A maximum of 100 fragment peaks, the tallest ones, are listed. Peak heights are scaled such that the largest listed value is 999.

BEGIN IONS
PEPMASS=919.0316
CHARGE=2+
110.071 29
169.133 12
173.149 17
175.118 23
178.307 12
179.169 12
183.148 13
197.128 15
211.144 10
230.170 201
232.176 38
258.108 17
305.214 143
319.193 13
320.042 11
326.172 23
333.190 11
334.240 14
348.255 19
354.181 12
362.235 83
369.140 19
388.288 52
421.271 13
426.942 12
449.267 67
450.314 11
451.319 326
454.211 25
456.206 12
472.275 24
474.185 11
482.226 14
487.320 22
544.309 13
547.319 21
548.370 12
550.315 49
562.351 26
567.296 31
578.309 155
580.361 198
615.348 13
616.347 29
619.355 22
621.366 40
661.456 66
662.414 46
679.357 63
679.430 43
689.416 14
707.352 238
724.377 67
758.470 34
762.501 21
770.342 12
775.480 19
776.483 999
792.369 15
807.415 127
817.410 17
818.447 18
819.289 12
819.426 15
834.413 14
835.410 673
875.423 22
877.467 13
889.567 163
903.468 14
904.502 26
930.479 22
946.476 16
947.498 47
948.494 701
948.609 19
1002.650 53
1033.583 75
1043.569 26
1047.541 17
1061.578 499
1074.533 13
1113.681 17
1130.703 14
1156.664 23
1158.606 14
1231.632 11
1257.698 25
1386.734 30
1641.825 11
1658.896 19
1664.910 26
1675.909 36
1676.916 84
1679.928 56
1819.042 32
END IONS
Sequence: [TMTpro]-GSEEQLLPVEK[TMTpro] [0.99]
Modifications: a TMTpro tag on the N-terminus and a TMTpro tag on K11
Elemental formula: C69[13C]14H139N15[15N]4O26
Calculated mass: 1836.0490 Da
Precursor error: -0.2 ppm
Explained intensity: 76%
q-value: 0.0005
Observed mass: 1836.049 Da
Specificity: one end was not made by the enzyme
Order not shown by the fragments: none
Fragment matches: 169.133: internal PV-CO; 183.148: internal LP-CO; 197.128: internal PV; 211.144: internal LP; 258.108: internal EQ; 305.214: intact tag; 326.172: internal PVE; 334.240: a1; 362.235: b1; 421.271: a2; 449.267: b2; 451.319: y1; 474.185: internal SEEQ; 550.315: a3; 562.351: y2-H2O; 578.309: b3; 580.361: y2; 679.357: a4; 679.430: y3; 707.352: b4; 758.470: y4-H2O; 776.483: y4; 807.415: a5; 835.410: b5; 889.567: y5; 930.479: b6-H2O; 948.494: b6; 1002.650: y6; 1033.583: a7; 1043.569: b7-H2O; 1061.578: b7; 1113.681: y7-NH3; 1130.703: y7; 1257.698: b9; 1386.734: b10

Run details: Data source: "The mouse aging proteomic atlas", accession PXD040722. Origin (species): Mus musculus. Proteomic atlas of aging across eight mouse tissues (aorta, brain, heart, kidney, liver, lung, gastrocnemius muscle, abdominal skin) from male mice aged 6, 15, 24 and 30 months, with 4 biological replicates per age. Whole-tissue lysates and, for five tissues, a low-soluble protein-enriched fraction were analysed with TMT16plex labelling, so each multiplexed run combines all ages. The sample: strain: C57BL/6J; genotype: wild type; mixed in run: ages 6, 15, 24 and 30 months. The digesting enzyme was trypsin. Source instrument: Orbitrap Fusion Lumos.